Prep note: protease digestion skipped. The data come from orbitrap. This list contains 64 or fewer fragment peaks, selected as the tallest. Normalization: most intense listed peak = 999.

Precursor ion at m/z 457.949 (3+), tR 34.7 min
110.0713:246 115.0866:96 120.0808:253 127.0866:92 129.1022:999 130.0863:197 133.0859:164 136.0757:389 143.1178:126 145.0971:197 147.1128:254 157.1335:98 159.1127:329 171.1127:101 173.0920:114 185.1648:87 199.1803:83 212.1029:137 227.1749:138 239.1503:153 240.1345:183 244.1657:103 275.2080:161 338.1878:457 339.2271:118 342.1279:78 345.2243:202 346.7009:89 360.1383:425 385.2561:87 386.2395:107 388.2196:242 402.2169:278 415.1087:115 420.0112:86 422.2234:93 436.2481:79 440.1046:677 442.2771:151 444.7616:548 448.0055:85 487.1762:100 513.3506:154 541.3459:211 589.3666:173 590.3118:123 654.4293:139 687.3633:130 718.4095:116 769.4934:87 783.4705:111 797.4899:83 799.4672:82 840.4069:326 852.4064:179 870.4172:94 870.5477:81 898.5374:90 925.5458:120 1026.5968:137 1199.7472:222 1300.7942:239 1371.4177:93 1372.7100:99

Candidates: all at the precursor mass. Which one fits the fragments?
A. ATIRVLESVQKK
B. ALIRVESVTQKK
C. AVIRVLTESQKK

A, that is, ATIRVLESVQKK.

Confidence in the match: 99%
Ions assigned: y_1 at 147.1128; y_2 at 275.2080; y_5 at 589.3666; y_6 at 718.4095; y_10 at 1199.7472; y_11 at 1300.7942; b_2 at 173.0920; b_4 at 442.2771; b_5 at 541.3459; b_6 at 654.4293; b_7 at 783.4705; y_1-H2O at 129.1022; y_1-NH3 at 130.0863; y_3-H2O at 385.2561; y_3-NH3 at 386.2395; a_2 at 145.0971; a_5 at 513.3506